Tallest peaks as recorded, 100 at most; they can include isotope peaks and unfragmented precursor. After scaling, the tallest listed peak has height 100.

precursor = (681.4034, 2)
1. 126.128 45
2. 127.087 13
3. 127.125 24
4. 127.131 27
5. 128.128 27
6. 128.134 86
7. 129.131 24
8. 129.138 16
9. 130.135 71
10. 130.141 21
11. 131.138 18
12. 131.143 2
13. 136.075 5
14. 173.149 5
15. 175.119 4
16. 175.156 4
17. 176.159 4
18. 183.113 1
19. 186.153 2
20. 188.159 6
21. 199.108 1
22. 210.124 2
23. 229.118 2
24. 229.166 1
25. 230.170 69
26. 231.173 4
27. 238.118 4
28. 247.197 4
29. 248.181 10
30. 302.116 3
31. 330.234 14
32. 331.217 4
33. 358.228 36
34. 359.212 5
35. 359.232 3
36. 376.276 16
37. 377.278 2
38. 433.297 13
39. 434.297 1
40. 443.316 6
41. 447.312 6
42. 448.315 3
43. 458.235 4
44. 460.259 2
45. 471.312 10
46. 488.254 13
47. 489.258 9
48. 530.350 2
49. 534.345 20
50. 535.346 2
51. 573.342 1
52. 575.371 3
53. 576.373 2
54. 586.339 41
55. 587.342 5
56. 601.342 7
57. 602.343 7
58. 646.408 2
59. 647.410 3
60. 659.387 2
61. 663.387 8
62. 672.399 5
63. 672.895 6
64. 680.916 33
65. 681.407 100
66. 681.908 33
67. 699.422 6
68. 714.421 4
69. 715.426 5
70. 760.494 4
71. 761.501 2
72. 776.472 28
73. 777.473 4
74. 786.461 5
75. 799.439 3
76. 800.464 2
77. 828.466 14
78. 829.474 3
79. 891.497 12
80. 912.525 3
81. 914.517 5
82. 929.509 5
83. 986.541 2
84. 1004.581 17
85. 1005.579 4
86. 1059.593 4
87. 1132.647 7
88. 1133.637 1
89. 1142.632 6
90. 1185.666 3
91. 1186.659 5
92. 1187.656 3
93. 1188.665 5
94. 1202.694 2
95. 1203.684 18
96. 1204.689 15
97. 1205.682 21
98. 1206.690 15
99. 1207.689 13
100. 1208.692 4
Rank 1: [TMT6plex]-QIDLETGK[TMT6plex] (confidence 0.99)
Modified residues: a TMT 6/10/11-plex tag on the N-terminus and a TMT 6/10/11-plex tag on K8
Theoretical neutral mass: 1360.7968 Da
Share of listed intensity explained: 72%
Source protein: Small ribosomal subunit protein eS4, X isoform (RPS4X, P62701)
Position in protein: 161-168
Taxon: Homo sapiens
Precursor neutral mass: 1360.792 Da
Cleavage: one end was not made by the enzyme
Order taken from the database: none
Peak annotations:
- 681.41: p(2+)
- 128.13: reporter ion
- 130.14: reporter ion
- 230.17: intact tag
- 126.13: reporter ion
- 586.34: b3
- 358.23: b1
- 681.91: p(2+) isotope
- 776.47: y5
- 127.13: reporter ion
- 128.13: reporter ion
- 129.13: reporter ion
- 127.13: reporter ion
- 130.14: reporter ion
- 534.35: y3
- 131.14: reporter ion
- 1004.58: y7
- 129.14: reporter ion
- 376.28: y1
- 330.23: a1
- 828.47: b5
- 433.30: y2
- 891.50: y6
- 471.31: b2
- 663.39: y4
- 699.42: b4
- 443.32: a2
- 672.90: p-17(2+)
- 672.40: p-18(2+)
- 587.34: b3 isotope
- 929.51: b6
- 777.47: y5 isotope
- 231.17: intact tag isotope
- 1005.58: y7 isotope
- 829.47: b5 isotope
- 359.23: b1 isotope
- 229.12: int. ID
- 535.35: y3 isotope
- 131.14: reporter ion
- 377.28: y1 isotope
- 986.54: b7
- 434.30: y2 isotope

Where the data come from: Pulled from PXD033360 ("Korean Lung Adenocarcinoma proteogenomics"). The sample was prepared from Homo sapiens. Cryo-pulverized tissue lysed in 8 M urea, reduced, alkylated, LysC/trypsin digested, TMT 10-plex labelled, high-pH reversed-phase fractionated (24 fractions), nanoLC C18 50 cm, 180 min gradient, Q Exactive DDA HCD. Experimental condition: material: lung tissue; clinical group: never-smoker lung adenocarcinoma without EGFR or ALK alteration; extract: tryptic peptides, high-pH reversed-phase fraction, global proteome; fraction: 10. The peptides result from digestion with trypsin. Precursors were fragmented using HCD; instrument: Q Exactive.